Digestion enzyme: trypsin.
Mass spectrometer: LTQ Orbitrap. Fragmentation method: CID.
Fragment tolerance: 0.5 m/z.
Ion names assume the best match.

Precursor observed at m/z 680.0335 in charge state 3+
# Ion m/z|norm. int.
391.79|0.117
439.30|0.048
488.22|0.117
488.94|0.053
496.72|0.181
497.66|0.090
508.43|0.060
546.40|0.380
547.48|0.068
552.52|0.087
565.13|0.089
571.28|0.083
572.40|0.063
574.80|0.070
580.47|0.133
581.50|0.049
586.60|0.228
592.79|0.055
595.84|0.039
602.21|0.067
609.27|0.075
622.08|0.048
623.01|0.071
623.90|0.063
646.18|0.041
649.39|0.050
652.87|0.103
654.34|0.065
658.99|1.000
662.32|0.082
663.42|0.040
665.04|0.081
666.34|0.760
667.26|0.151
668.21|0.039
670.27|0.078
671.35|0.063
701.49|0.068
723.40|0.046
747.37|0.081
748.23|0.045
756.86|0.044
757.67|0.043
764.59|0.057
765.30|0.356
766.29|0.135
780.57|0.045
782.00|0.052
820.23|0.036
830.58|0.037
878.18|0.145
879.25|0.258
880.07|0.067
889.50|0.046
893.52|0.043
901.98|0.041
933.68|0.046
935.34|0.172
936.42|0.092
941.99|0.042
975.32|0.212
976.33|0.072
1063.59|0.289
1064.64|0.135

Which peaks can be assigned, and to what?
609.27 y5 | 666.34 y6 +G | 765.30 y7 +V | 878.18 y8 +L | 975.32 y9 +P | 488.22 y9^2 | 552.52 y10^2 +K | 723.40 y13^2 +RAD | 830.58 y15^2 +TL | 879.25 y16^2 +P | 586.60 y16^3 | 820.23 b8 | 935.34 b9 +D | 1063.59 b10 +K | 667.26 y6 isotope | 766.29 y7 isotope | 936.42 b9 isotope | 976.33 y9 isotope | 1064.64 b10 isotope

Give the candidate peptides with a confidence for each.
[Gln->pyro-Glu]-QAVPTLRADKPLVGTGM[Oxidation]ER - confident

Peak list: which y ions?
y5, y6, y7, y8, y9, y10, y13, y15 and y16.